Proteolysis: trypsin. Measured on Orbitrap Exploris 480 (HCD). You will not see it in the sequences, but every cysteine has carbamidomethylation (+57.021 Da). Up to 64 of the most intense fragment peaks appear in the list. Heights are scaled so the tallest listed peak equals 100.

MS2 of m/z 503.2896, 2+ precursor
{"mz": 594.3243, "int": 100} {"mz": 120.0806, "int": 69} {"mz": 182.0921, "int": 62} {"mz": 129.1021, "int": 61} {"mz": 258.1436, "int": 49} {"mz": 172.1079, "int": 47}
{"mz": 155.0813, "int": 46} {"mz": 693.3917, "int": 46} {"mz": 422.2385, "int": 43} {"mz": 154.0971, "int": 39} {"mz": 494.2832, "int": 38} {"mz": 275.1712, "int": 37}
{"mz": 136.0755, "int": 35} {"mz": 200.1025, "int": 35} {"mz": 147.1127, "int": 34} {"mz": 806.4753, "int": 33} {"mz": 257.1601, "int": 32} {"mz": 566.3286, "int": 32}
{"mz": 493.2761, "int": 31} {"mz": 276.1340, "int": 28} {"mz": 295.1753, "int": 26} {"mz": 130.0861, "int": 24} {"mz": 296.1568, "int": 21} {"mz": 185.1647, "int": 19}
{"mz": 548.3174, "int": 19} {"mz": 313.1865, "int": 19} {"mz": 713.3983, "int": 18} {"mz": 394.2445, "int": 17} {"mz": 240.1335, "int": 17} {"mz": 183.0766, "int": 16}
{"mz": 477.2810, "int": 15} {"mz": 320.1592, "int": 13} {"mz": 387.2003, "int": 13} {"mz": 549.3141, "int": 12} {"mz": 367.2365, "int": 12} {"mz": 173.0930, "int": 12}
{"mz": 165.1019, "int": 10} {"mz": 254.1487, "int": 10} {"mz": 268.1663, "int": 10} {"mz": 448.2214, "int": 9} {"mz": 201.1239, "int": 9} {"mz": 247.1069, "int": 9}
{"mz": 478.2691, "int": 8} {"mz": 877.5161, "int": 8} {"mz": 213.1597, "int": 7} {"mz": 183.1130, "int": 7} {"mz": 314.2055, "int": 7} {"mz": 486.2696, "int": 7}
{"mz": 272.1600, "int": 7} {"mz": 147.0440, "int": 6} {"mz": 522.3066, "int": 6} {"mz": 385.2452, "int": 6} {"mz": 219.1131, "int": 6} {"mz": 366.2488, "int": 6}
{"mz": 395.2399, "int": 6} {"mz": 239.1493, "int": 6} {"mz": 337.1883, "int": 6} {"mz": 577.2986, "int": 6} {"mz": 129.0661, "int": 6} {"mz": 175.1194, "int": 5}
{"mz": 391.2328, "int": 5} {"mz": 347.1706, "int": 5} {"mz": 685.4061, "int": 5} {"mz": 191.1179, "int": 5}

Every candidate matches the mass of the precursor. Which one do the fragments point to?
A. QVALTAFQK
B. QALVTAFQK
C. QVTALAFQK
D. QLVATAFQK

Candidate B: QALVTAFQK. Matches (b and y ions) = 6 for A, 10 for B, 5 for C and 6 for D.

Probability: 99%
Matched peaks:
y5: 594.3243
imm F: 120.0806
b2-H2O: 182.0921
y1-H2O: 129.1021
y2-NH3: 258.1436
a2: 172.1079
internal TA-H2O: 155.0813
y6: 693.3917
y3: 422.2385
precursor-H2O 2+: 494.2832
y2: 275.1712
b2: 200.1025
y1: 147.1127
y7: 806.4753
y2-H2O: 257.1601
b6-H2O: 566.3286
y4: 493.2761
internal FQ: 276.1340
b3-H2O: 295.1753
y1-NH3: 130.0861
b3-NH3: 296.1568
internal LV-CO: 185.1647
b3: 313.1865
b7-H2O: 713.3983
b4-H2O: 394.2445
b2-NH3: 183.0766
internal TAF: 320.1592
internal TA: 173.0930
internal VTA-H2O: 254.1487
internal TAFQ: 448.2214
internal VT: 201.1239
y8: 877.5161
internal LV: 213.1597
internal VT-H2O: 183.1130
internal LVT: 314.2055
internal VTA: 272.1600
internal ALVT: 385.2452
internal AF: 219.1131
y5-NH3: 577.2986
internal AFQ: 347.1706
internal AF-CO: 191.1179